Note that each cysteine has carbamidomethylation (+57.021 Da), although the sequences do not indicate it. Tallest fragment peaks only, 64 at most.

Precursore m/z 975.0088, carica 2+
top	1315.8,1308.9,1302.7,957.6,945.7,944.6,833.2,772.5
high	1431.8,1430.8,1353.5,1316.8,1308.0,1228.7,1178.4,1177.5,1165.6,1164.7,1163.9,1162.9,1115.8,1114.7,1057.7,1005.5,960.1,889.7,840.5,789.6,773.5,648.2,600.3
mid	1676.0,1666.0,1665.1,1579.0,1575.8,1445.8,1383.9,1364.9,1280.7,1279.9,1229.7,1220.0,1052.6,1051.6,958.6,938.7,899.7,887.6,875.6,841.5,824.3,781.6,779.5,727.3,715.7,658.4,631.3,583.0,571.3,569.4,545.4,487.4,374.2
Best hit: GNISFDSNGIGDWVIVKK
How sure: 99%
Modified residues: none | Theoretical neutral mass: 1948.0054 Da | Intensity explained: 48% | Source protein: Glutamate--tRNA ligase (gltX, A6QEI0) | Residues: 173-190 | Protein's organism: Staphylococcus aureus | Measured neutral mass: 1948.003 Da | Residues the ladder does not order: G1-N2, W13-V14, V16-K18
Fragment annotation: 944.6 [y8]; 772.5 [y6]; 1315.8 [y12]; 833.2 [y15++]; 945.7 [y8 M+1]; 1114.7 [y10]; 1177.5 [b12]; 1316.8 [y12 M+1]; 889.7 [y16++]; 773.5 [y6 M+1]; 1430.8 [y13]; 1431.8 [y13 M+1]; 1228.7 [y11]; 1115.8 [y10 M+1]; 789.6 [y14++]; 1005.5 [b10]; 1057.7 [y9]; 887.6 [y7]; 487.4 [y4]; 374.2 [y3]; 1575.8 [b15]; 658.4 [y12++]; 569.4 [y5-NH3]; 1229.7 [y11 M+1]

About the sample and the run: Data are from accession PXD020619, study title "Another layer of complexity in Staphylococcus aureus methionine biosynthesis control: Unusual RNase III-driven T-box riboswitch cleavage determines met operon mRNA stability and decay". organism=Staphylococcus aureus subsp. aureus str. Newman. Conditions of this sample: strain: Newman; material: cells; medium: chemically defined medium without methionine; treatment: methionine addition after methionine deprivation; dose: 10 mM methionine. Cleavage enzyme: trypsin. Fragments were measured at unit resolution, so match them within 0.5 m/z.